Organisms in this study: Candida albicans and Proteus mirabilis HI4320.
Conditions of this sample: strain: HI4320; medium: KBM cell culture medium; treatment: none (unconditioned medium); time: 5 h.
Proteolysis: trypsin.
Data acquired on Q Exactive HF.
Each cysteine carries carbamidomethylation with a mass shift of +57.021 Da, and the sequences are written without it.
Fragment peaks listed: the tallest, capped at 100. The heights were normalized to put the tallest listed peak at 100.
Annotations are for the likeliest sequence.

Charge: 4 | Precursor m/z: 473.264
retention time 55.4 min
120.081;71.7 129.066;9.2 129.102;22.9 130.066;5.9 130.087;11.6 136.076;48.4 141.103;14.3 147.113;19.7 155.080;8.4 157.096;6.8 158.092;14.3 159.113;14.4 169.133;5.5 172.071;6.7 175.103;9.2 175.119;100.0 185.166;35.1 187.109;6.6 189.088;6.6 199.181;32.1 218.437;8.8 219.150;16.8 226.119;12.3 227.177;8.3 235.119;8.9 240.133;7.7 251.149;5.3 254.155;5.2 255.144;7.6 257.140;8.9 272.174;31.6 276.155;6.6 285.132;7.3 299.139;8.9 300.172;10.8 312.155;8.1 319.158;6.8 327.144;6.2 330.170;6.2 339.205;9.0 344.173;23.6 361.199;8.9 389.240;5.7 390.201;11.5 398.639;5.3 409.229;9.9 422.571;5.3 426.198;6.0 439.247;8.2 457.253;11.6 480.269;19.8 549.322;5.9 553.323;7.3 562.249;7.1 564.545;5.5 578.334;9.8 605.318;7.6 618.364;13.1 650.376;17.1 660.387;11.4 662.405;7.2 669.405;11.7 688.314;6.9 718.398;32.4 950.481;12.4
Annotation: 175.12 [y1] | 272.17 [y2] | 409.23 [y3] | 480.27 [y4] | 650.38 [y6] | 950.48 [y9] | 158.09 [y1-NH3] | 255.14 [y2-NH3] | 240.13 [b2-NH3] | 120.08 [b2-H2O 2+] | 578.33 [b5-NH3] | 339.21 [b6-NH3 2+]
Ranked matches:
- QKPQLVFVDGQGIAHPR, probability 90%
PTMs: none; Theoretical neutral mass: 1889.0272 Da; Cleavages seen: 6 of 16; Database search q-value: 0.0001; Measured neutral mass: 1889.027 Da